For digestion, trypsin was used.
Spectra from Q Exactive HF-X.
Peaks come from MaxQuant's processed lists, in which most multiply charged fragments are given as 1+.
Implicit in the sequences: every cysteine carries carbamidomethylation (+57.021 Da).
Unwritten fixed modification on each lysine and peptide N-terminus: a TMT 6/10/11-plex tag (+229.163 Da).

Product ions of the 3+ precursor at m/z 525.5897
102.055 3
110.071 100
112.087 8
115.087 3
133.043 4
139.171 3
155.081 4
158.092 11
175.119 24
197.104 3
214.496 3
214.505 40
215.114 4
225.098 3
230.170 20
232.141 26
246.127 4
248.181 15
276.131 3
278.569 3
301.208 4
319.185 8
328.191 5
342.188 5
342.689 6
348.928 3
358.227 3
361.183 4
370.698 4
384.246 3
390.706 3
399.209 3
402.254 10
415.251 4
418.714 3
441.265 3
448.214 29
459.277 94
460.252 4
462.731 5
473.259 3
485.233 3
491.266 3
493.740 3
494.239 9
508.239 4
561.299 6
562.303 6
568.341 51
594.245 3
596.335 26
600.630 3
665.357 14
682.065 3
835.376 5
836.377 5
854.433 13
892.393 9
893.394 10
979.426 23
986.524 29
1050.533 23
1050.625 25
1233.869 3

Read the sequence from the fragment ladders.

For the precursor at m/z 525.5897 in charge state 3+, the neutral mass is 1573.747 Da.

y series, reading in from the C-terminus, initial value water plus a proton (19.018):
y1 175.119: +156.101 = R
y2 232.141: +57.022 = G
y3 361.183: +129.042 = possibly E
y4 448.214: +87.031 = S
y5 561.299: +113.085 = L/I
y? 835.376: +274.077 = tentatively C(+57.02) + N, order unknown
y? 892.393: +57.017 = G
y? 979.426: +87.033 = S
Subtract the last y ion from the whole peptide (MH+): 595.33 = a stretch of undetermined residues

b series read N-terminus first; origin at a proton (1.007):
b1 301.208: +300.201 = A with the terminal +229.16
b2 402.254: +101.046 = T
b3 459.277: +57.023 = G
b4 596.335: +137.058 = H
b? 854.433: +258.098 = possibly E + E

Given the precursor mass, the b ion at 854.433 and the y ion at 835.376 break bonds that are 114.05 apart: possibly N, or G + G
Given the precursor mass, the b ion at 854.433 and the y ion at 561.299 break bonds that are 160.03 apart: C(+57.02)

Together the steps give ATGHSG[114.05 Da]CLS[129.042 Da]GR, with each open stretch written as its mass. L = Leu or Ile.

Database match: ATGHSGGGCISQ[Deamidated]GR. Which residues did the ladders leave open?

The gap of 114.05 is GG, calculated 114.043.
The gap of 129.042 is Q[Deamidated], calculated 129.043.
The peptide's calculated mass is 1573.747 Da.

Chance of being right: 0.99
Peaks accounted for: 110.07 Imm-H, 459.28 b3, 568.34 a4, 448.21 y4, 232.14 y2, 596.34 b4, 175.12 y1, 979.43 y10, 230.17 tag ion, 665.36 b5-H2O, 854.43 b8, 158.09 y1-NH3, 893.39 y9 13C, 402.25 b2, 892.39 y9, 112.09 Imm-R-NH3, 561.30 y5, 835.38 y8, 342.19 b5^2, 370.70 b6^2, 215.11 y2-NH3, 361.18 y3, 133.04 Imm-C(cam), 301.21 b1, 225.10 HS internal, 399.21 b7^2, 418.71 b8-H2O^2, 384.25 b2-H2O, 441.27 b3-H2O, 197.10 HS-CO internal